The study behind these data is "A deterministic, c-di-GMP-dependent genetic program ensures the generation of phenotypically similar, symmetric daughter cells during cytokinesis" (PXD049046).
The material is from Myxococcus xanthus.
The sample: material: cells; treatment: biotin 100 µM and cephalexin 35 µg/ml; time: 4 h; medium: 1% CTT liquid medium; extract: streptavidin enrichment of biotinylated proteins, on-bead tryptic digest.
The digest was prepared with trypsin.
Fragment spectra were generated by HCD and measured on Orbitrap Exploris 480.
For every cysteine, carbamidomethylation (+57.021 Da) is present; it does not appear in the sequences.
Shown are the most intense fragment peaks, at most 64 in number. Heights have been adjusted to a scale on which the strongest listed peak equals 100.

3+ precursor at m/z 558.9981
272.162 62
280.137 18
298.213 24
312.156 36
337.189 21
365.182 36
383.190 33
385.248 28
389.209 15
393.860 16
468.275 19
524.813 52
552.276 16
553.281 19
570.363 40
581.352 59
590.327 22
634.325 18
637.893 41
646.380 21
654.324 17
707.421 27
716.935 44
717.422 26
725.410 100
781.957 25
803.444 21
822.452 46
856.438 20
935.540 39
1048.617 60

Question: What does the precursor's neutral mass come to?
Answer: Computed: 1673.972 Da. Method: (m/z − 1.00728) × 3.

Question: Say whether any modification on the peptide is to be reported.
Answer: No, nothing to report.

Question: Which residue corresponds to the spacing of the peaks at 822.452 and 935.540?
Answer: Gap: 113.088 | Match: leucine or isoleucine (L/I) | Residue mass: 113.084

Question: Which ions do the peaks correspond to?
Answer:
| m/z | ion |
|---|---|
| 570.363 | y5 |
| 707.421 | y6 |
| 822.452 | y7 |
| 935.540 | y8 |
| 468.275 | y8 2+ |
| 1048.617 | y9 |
| 524.813 | y9 2+ |
| 581.352 | y10 2+ |
| 637.893 | y11 2+ |
| 716.935 | y13 2+ |
| 312.156 | b3-H2O |
| 383.190 | b4-H2O |
| 272.162 | int(LSA) |
| 298.213 | int(ALL) |
| 385.248 | int(LSAL) |

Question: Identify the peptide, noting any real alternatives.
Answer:
  ELSALLLLDHPNIVK [99%]

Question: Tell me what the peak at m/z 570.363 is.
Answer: The peak at m/z 570.363 belongs to y5, i.e. the last 5 residues (PNIVK), charge 1+.